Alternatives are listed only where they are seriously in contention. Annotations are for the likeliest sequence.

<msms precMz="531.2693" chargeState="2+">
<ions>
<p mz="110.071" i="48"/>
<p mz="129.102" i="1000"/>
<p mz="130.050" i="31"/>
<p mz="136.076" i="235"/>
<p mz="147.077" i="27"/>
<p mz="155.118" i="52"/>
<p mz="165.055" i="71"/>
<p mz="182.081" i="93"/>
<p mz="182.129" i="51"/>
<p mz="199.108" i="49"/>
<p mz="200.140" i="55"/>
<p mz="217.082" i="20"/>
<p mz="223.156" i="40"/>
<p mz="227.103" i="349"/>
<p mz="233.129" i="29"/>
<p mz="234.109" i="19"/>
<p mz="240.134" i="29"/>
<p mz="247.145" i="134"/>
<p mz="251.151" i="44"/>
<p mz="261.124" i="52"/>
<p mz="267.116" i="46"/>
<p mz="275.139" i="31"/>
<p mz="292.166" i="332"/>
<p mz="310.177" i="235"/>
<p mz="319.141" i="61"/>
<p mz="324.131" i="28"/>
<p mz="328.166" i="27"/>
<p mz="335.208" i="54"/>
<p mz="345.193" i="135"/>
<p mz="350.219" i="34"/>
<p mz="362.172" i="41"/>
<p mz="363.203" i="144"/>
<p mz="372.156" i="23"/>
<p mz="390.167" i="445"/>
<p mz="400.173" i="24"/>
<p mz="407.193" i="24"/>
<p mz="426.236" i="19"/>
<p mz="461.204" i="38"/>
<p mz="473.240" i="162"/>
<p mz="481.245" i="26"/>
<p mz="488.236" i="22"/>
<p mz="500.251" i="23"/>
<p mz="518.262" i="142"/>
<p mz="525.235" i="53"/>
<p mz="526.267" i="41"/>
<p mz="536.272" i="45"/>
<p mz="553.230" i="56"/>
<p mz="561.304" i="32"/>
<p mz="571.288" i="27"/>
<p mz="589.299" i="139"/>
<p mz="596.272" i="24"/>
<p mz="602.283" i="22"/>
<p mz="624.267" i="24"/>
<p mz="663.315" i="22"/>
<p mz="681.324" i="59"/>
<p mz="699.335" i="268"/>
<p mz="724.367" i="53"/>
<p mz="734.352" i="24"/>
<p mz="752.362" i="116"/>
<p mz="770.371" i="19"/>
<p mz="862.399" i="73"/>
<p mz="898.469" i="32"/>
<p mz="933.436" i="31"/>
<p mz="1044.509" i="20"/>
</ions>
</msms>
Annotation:
mz,ion
182.081,y1 +Y
310.177,y2 +K
473.240,y3 +Y
602.283,y4 +E
699.335,y5 +P
862.399,y6 +Y
933.436,y7 +A
200.140,b2 +KA
363.203,b3 +Y
589.299,b5 +PE
752.362,b6 +Y
292.166,y2-H2O
681.324,y5-H2O
182.129,b2-H2O
345.193,b3-H2O
571.288,b5-H2O
734.352,b6-H2O
335.208,a3
561.304,a5
724.367,a6
372.156,internal YPE-H2O
390.167,internal YPE
461.204,internal AYPE
518.262,internal PEYK
553.230,internal YPEY
136.076,imm(Y)
Best hit: KAYPEYKY
Estimated confidence: firm
Mods: none; Elemental formula: C52H72N10O14; Explained intensity: 53%; Cleavages seen: 7 of 7; Protein's organism: Caenorhabditis elegans; Measured neutral mass: 1060.524 Da; Order not shown by the fragments: none

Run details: The sample was taken from Caenorhabditis elegans. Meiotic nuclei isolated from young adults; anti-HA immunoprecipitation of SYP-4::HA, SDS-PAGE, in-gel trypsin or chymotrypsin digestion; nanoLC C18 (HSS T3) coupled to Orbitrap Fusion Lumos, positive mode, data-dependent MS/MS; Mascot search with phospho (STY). The sample: strain: syp-4::ha(ie29); gfp::cosa-1(meIs8); genotype: HA-tagged SYP-4, GFP-tagged COSA-1; material: meiotic nuclei from germline; time: young adult (48 hours after L1); medium: peptone-enriched nematode growth medium with E. coli OP50; treatment: bait: anti-HA antibody (SYP-4::HA); extract: anti-HA immunoprecipitation, in-gel digestion. Protease used: chymotrypsin.